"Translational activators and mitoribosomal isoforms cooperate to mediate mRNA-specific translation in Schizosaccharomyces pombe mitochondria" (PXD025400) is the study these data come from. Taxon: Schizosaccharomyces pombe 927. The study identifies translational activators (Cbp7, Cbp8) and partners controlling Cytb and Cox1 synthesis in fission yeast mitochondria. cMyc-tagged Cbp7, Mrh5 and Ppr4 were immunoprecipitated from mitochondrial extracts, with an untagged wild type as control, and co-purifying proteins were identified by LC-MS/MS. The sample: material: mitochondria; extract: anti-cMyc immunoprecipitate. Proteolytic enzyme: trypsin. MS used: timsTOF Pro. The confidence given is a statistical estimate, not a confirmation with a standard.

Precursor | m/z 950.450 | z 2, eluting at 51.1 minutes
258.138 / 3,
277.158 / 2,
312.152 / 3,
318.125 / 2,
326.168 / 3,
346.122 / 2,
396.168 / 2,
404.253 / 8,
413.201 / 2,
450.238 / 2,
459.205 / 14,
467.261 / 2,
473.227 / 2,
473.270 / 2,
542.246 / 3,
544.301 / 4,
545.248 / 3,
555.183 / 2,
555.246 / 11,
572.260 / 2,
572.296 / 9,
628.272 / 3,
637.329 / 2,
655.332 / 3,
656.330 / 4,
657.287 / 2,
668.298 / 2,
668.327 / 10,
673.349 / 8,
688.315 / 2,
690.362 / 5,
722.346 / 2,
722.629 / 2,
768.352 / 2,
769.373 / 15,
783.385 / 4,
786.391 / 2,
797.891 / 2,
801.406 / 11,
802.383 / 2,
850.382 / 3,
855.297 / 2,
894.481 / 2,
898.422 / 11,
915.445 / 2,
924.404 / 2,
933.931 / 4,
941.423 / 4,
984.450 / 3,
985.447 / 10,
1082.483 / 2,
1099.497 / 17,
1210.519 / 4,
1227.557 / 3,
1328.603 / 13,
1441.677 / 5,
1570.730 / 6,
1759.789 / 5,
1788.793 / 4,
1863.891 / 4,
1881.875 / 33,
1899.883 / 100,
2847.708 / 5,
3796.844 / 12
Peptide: LSEELTQNSETLC(triox)KEK
Estimated probability: 90%
PTMs: trioxidation on C13; Molecular formula: C76H130N20O34S; Monoisotopic mass: 1898.8779 Da; From protein: Protein sey1 (sey1, Q9UTE0); Measured neutral mass: 1898.885 Da; Order taken from the database: L1-S2, K14-K16
Peak assignments: 404.253 y3 | 555.246 y4 | 668.327 y5 | 769.373 y6 | 898.422 y7 | 985.447 y8 | 1099.497 y9 | 1227.557 y10 | 1328.603 y11 | 1441.677 y12 | 1570.730 y13 | 850.382 y14^2 | 459.205 b4 | 572.296 b5 | 673.349 b6 | 801.406 b7 | 915.445 b8 | 1082.483 y9-NH3 | 1210.519 y10-NH3 | 312.152 b3-H2O | 655.332 b6-H2O | 783.385 b7-H2O | 984.450 b9-H2O | 544.301 a5 | 941.423 precursor-H2O^2 | 1899.883 precursor | 473.227 int. EELT